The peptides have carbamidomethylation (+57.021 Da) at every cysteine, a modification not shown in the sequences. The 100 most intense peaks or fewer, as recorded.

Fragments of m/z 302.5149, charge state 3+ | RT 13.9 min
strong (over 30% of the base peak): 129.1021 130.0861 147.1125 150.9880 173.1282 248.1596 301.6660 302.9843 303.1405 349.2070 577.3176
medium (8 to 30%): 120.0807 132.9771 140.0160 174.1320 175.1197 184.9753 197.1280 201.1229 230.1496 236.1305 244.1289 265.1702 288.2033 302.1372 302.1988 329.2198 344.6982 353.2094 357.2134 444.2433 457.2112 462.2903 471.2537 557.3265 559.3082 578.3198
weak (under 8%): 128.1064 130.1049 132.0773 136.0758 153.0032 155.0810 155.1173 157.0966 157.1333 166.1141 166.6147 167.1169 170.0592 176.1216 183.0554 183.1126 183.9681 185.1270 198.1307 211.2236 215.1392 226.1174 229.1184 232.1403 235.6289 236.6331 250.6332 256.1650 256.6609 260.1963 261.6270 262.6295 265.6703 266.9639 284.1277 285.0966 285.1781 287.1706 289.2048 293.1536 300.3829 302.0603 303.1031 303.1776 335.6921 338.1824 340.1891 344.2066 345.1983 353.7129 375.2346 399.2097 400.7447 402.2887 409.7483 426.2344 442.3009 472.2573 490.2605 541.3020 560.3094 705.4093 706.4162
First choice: SLKDLTTK
Est. probability: 99%
Other contenders: none in contention
Monoisotopic mass: 904.5229 Da
Error: -0.1 ppm
Measured neutral mass: 904.523 Da
Order taken from the database: none
Peak assignments: y1 = 147.1125, y2 = 248.1596, y3 = 349.2070, y4 = 462.2903, y5 = 577.3176, y6 = 705.4093, y6^2+ = 353.2094, y7^2+ = 409.7483, b2 = 201.1229, b3 = 329.2198, b4 = 444.2433, b5 = 557.3265, y1-H2O = 129.1021, y1-NH3 = 130.0861, y2-H2O = 230.1496, y5-H2O = 559.3082, y6-H2O^2+ = 344.2066, y6-NH3^2+ = 344.6982, y7-H2O^2+ = 400.7447, b2-H2O = 183.1126, b4-H2O = 426.2344, a2 = 173.1282, int(LT-H2O) = 197.1280, int(LT) = 215.1392, int(DL) = 229.1184, int(KD) = 244.1289, int(LKD) = 357.2134, y1-H2O isotope = 130.1049, a2 isotope = 174.1320, int(LT-H2O) isotope = 198.1307, y6-NH3^2+ isotope = 345.1983, y6^2+ isotope = 353.7129, y5-H2O isotope = 560.3094, y5 isotope = 578.3198, y6 isotope = 706.4162

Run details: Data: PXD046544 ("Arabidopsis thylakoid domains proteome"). The sample was prepared from Arabidopsis thaliana. Experimental condition: strain: Col-0; genotype: wild type; material: thylakoid grana fraction. Digestion: trypsin. The instrument was Q Exactive, and the fragmentation method was HCD.